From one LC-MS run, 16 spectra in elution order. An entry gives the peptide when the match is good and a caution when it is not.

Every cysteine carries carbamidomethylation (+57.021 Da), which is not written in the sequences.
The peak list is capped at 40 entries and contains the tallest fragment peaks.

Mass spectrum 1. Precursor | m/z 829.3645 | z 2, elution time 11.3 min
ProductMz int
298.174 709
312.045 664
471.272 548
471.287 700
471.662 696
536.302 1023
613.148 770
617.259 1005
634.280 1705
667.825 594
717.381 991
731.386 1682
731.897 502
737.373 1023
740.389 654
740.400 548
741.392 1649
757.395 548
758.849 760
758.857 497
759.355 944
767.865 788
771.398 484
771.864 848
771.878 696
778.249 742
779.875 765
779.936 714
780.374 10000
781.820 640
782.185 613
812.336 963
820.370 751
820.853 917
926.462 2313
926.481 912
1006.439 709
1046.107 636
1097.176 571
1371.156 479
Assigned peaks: [(634.280, "b5-H3PO4"), (780.374, "precursor-H3PO4++"), (820.370, "precursor-H2O++"), (820.853, "precursor-NH3++"), (926.462, "y9")]
Rank 1: ARS(ph)RT(ph)PPSAPSQSR (40%) or anything else (60%)

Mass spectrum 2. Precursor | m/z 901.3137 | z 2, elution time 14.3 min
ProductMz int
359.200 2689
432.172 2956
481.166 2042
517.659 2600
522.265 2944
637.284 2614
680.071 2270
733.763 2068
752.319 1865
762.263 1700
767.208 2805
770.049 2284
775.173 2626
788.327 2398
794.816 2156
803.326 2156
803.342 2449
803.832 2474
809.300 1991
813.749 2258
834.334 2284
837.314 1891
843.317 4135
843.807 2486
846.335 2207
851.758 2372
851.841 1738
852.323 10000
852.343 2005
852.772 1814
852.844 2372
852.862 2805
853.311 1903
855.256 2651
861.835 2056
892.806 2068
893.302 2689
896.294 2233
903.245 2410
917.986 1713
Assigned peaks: [(359.200, "y3"), (522.265, "y4"), (637.284, "y5"), (733.763, "y11++"), (752.319, "y6"), (762.263, "y12++"), (794.816, "y13-H3PO4++"), (843.807, "y13++"), (852.323, "precursor-H3PO4++"), (892.806, "precursor-NH3++"), (893.302, "precursor-NH3++ isotope")]
Rank 1: DYGHS(ph)S(ph)SRDDYPSR (25%) or DYGHSS(ph)S(ph)RDDYPSR (20%) or DYGHS(ph)SS(ph)RDDYPSR (15%) or DY(ph)GHSS(ph)SRDDYPSR (15%) or anything else (25%)
Localization is not certain.

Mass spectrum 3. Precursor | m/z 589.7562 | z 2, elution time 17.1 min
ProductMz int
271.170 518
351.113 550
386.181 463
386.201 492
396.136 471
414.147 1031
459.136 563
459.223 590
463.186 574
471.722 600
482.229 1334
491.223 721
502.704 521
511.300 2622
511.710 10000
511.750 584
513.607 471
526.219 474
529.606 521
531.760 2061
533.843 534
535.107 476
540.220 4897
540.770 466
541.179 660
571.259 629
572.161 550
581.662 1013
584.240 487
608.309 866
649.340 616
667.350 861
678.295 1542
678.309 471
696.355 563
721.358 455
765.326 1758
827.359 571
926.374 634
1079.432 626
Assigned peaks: [(463.186, "y8++"), (502.704, "y9-H2O++"), (511.300, "y5"), (511.710, "y9++"), (540.220, "y10++"), (540.770, "precursor-H3PO4++"), (667.350, "y7-H3PO4"), (678.295, "y6"), (765.326, "y7"), (1079.432, "y10")]
Rank 1: VGPCSS(ph)PPAAR (98%)

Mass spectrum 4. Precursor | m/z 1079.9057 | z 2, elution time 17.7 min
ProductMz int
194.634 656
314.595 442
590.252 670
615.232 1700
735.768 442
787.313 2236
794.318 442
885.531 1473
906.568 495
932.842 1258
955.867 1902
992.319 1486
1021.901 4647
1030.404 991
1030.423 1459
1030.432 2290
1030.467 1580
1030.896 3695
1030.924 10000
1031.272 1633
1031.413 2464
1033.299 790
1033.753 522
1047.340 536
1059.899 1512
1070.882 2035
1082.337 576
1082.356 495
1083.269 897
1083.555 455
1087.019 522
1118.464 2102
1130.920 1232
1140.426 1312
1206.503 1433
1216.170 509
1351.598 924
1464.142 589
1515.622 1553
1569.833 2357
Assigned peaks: [(615.232, "b7-H3PO4"), (1030.924, "precursor-H3PO4++"), (1070.882, "precursor-H2O++"), (1118.464, "y10"), (1140.426, "b12"), (1515.622, "y15-H3PO4")]
Rank 1: GSEGSQS(ph)PGSSVDDAEDDPSR (30%) or GSEGSQSPGSS(ph)VDDAEDDPSR (15%) or GSEGSQSPGSSVDDAEDDPS(ph)R (10%) or GSEGSQSPGS(ph)SVDDAEDDPSR (5%) or anything else (40%)
Localization is not certain.

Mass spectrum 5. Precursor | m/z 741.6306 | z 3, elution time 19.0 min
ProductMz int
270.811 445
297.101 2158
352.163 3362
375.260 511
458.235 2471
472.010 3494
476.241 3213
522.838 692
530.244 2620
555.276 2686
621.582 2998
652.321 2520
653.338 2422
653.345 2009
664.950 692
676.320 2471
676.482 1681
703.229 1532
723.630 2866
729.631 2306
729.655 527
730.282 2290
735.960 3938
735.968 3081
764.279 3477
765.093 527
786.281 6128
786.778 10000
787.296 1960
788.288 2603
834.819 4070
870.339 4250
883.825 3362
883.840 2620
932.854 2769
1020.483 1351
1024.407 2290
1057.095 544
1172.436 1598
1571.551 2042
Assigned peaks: [(555.276, "y6"), (652.321, "y7"), (735.960, "precursor-NH3+++"), (786.281, "b14++"), (786.778, "b14++ isotope"), (1571.551, "b14")]
Rank 1: DHMNASAQGHS(ph)PEEPPPPSSA (40%) or DHMNAS(ph)AQGHSPEEPPPPSSA (20%) or anything else (40%)
Localization is not certain.

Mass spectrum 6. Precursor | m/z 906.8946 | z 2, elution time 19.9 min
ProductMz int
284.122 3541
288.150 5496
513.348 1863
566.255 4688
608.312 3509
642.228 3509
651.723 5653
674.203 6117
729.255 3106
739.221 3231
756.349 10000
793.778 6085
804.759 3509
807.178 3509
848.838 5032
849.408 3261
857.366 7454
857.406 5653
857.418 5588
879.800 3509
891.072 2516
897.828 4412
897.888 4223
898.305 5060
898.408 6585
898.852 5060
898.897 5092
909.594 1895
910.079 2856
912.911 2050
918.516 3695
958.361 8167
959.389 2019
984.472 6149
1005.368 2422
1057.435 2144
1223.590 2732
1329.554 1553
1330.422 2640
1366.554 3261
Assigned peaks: [(284.122, "b3"), (642.228, "y5"), (729.255, "y6"), (756.349, "b8"), (897.888, "precursor-H2O++"), (958.361, "y8"), (1057.435, "y9"), (1329.554, "y12")]
Rank 1: GPEVTSQGVQTSS(ph)PACK (75%) or GPEVTSQGVQTS(ph)SPACK (10%)
Localization is not certain.

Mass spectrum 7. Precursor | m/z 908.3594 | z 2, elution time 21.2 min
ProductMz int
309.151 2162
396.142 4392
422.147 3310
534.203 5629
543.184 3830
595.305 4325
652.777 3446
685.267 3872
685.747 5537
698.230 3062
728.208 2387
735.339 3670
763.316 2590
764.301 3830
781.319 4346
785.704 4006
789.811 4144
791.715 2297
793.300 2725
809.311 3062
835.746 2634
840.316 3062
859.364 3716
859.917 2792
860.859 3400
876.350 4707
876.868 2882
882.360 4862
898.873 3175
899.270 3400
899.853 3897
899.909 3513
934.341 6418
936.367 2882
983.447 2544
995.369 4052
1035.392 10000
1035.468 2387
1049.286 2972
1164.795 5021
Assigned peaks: [(763.316, "b7-H2O"), (764.301, "b7-NH3"), (781.319, "b7"), (809.311, "y14++"), (859.364, "precursor-H3PO4++"), (876.350, "precursor-CH4SO++"), (882.360, "b8"), (899.853, "precursor-NH3++"), (934.341, "y8"), (1035.392, "y9")]
Rank 1: TPM(ox)YGSQTPMY(ph)GSGSR (30%) or TPM(ox)YGSQTPMYGSGS(ph)R (15%) or TPM(ox)YGSQTPMYGS(ph)GSR (10%) or anything else (45%)
Localization is not certain.

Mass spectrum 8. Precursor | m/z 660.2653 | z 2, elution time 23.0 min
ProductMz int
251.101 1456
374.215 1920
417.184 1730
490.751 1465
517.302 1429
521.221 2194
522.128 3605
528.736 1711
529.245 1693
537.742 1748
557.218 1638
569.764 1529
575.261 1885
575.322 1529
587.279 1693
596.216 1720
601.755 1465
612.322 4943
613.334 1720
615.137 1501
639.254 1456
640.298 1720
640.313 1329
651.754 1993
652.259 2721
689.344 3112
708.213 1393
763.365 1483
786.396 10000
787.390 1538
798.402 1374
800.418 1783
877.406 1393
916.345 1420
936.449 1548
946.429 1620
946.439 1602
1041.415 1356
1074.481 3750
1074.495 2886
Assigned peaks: [(251.101, "a2"), (374.215, "y3"), (521.221, "y7++"), (522.128, "b3"), (612.322, "y5"), (651.754, "precursor-NH3++"), (652.259, "precursor-NH3++ isotope"), (708.213, "b4"), (798.402, "y6")]
Rank 1: DYY(ph)WTHQAR (98%)
Probable second peptide in the scan: FVQCPDGELQK [z=2] - y4 517.302, y6 689.344, y7 786.396, y8 946.429, y9 1074.495

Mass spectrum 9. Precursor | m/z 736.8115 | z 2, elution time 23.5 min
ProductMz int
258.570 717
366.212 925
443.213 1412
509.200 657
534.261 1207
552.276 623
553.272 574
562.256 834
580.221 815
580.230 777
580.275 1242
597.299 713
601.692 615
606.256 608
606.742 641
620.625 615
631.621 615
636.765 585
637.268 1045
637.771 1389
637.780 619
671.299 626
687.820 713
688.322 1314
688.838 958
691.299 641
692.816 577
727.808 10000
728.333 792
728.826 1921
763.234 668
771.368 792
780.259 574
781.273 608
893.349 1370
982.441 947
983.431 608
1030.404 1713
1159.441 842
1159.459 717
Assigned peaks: [(443.213, "b4"), (552.276, "a5"), (562.256, "b5-H2O"), (580.230, "y8++"), (580.275, "b5"), (636.765, "y9++"), (687.820, "precursor-H3PO4++"), (727.808, "precursor-H2O++"), (763.234, "y5-NH3"), (780.259, "y5"), (893.349, "y6"), (1030.404, "y7"), (1159.441, "y8")]
Rank 1: EALEHLCTY(ph)EK (99%)

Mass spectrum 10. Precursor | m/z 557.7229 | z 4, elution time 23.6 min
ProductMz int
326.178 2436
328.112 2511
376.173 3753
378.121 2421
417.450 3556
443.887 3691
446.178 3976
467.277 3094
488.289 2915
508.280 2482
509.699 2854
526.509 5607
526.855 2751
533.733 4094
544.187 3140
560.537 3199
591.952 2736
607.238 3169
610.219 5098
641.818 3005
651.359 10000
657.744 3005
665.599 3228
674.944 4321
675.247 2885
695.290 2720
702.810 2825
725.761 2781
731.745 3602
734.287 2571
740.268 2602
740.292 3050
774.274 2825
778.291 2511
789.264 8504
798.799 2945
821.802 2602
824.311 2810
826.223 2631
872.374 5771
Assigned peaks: [(326.178, "y5++"), (376.173, "b3"), (488.289, "y4"), (526.509, "b12+++"), (651.359, "y5"), (731.745, "b11++"), (740.268, "b12-H3PO4++"), (789.264, "b12++"), (821.802, "b13-H3PO4++")]
Rank 1: THHCS(ph)EEKEDEDYMPIK (80%) or T(ph)HHCSEEKEDEDYMPIK (5%) or anything else (15%)
Localization is not certain.

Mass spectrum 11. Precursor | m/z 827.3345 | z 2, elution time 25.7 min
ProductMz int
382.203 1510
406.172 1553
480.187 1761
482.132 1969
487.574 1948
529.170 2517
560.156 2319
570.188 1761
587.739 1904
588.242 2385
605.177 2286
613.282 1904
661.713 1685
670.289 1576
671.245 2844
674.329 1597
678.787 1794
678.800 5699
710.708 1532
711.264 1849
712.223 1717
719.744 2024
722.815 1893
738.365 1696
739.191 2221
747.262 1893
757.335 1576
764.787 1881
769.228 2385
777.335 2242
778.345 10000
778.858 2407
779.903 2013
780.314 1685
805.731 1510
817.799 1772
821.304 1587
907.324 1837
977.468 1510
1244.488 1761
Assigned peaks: [(382.203, "b4-H3PO4"), (480.187, "b4"), (529.170, "internal GIY(ph)D"), (587.739, "y10++"), (588.242, "y10++ isotope"), (671.245, "y11++"), (678.800, "y12-H3PO4++"), (778.345, "precursor-H3PO4++"), (907.324, "y7")]
Rank 1: AQLS(ph)PGIY(ph)DDTSAR (50%) or AQLS(ph)PGIYDDTS(ph)AR (25%) or AQLS(ph)PGIYDDT(ph)SAR (15%)
Localization is not certain.

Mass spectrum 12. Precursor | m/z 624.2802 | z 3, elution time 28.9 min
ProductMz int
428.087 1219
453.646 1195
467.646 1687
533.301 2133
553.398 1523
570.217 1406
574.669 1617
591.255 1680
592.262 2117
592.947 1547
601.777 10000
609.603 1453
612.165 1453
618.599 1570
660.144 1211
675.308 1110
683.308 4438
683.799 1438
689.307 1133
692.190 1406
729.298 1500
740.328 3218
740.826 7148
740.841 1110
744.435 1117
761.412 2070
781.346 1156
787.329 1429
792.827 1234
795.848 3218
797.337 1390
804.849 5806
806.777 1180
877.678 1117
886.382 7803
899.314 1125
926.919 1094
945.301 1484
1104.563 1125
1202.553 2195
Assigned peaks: [(533.301, "y4"), (570.217, "internal YENY"), (591.255, "y13+++"), (601.777, "y9++"), (618.599, "precursor-NH3+++"), (683.308, "y10++"), (740.328, "y11++"), (761.412, "y6"), (795.848, "y12-H2O++"), (804.849, "y12++"), (886.382, "y13++"), (1202.553, "y9")]
Rank 1: VYENYPTY(ph)DLTERK (95%)

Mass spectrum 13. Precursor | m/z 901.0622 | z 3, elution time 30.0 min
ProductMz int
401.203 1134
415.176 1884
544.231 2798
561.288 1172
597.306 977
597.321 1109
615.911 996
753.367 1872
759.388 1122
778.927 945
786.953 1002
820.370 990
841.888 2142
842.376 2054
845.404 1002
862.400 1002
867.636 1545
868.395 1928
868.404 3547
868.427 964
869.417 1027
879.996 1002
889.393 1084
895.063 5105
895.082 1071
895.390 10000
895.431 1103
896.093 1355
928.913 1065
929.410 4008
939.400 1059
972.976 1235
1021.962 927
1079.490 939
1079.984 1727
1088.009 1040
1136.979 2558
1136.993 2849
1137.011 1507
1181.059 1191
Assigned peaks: [(544.231, "b5"), (753.367, "y6"), (841.888, "y15++"), (868.404, "precursor-H3PO4+++"), (895.063, "precursor-H2O+++"), (895.390, "precursor-NH3+++"), (928.913, "y17++"), (939.400, "b18++"), (972.976, "y19-H3PO4++"), (1021.962, "y19++"), (1079.490, "y20++"), (1079.984, "y20++ isotope"), (1088.009, "y21-H3PO4++"), (1136.993, "y21++")]
Rank 1: EDALDDSVSSSSVHAS(ph)PLASS(ph)PVRK (30%) or EDALDDSVSSSS(ph)VHASPLASS(ph)PVRK (25%) or EDALDDSVSSS(ph)SVHASPLASS(ph)PVRK (10%) or EDALDDSVSSSSVHAS(ph)PLAS(ph)SPVRK (5%) or anything else (30%)
Localization is not certain.

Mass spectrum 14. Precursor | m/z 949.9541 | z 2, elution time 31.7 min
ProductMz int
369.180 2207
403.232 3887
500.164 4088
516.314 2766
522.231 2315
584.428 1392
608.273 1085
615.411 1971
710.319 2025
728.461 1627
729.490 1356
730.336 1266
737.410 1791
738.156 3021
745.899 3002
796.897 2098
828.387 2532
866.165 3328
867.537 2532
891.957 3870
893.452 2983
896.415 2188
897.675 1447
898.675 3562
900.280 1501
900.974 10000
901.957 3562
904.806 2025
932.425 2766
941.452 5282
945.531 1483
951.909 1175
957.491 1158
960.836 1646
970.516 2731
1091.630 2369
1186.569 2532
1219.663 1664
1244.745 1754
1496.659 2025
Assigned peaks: [(403.232, "y3"), (516.314, "y4"), (522.231, "b5-H2O"), (710.319, "b7-H3PO4"), (728.461, "y6"), (745.899, "y13-H3PO4++"), (900.974, "precursor-H3PO4++"), (941.452, "precursor-NH3++"), (1091.630, "y9"), (1186.569, "b11-H3PO4"), (1496.659, "b13")]
Rank 1: (pyro)-QAQTQTS(ph)PEHLVLQQK (70%) or (pyro)-QAQT(ph)QTSPEHLVLQQK (10%) or (pyro)-QAQTQT(ph)SPEHLVLQQK (10%)
Localization is not certain.

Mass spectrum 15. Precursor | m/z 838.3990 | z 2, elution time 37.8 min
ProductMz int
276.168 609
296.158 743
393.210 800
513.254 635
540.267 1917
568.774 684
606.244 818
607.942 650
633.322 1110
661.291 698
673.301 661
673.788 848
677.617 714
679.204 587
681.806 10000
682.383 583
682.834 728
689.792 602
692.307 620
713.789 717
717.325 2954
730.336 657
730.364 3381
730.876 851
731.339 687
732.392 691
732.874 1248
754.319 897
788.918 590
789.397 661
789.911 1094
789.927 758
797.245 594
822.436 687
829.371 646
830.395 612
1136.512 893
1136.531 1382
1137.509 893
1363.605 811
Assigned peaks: [(296.158, "b3-H2O"), (393.210, "b4-H2O"), (540.267, "b5"), (673.301, "y11-NH3++"), (681.806, "y11++"), (717.325, "y12++"), (730.336, "b12++"), (754.319, "y6"), (789.397, "precursor-H3PO4++"), (1136.512, "y9"), (1137.509, "y9 isotope")]
Rank 1: ELAPEPWVERAT(ph)PT (85%) or ELAPEPWVERATPT(ph) (5%)
Localization is not certain.

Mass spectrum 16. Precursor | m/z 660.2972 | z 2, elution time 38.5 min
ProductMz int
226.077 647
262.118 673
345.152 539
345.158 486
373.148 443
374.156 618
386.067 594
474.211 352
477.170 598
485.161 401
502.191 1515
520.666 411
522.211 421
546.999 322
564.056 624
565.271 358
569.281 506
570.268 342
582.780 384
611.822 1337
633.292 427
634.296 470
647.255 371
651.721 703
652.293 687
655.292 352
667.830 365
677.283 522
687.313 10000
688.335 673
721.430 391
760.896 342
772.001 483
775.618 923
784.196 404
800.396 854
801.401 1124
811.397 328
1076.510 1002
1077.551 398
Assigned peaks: [(262.118, "internal NF"), (373.148, "b3-H2O"), (502.191, "b4-H2O"), (633.292, "b5"), (687.313, "y5"), (800.396, "y6"), (1076.510, "y8")]
Rank 1: ENFEIPIY(ph)SK (85%) or anything else (15%)

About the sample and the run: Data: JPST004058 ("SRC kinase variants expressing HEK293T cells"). The sample was obtained from Homo sapiens. Sample conditions: strain: HEK293T; material: cell lysate; extract: TiO2 phosphopeptide enrichment. Proteins were subjected to digestion with trypsin.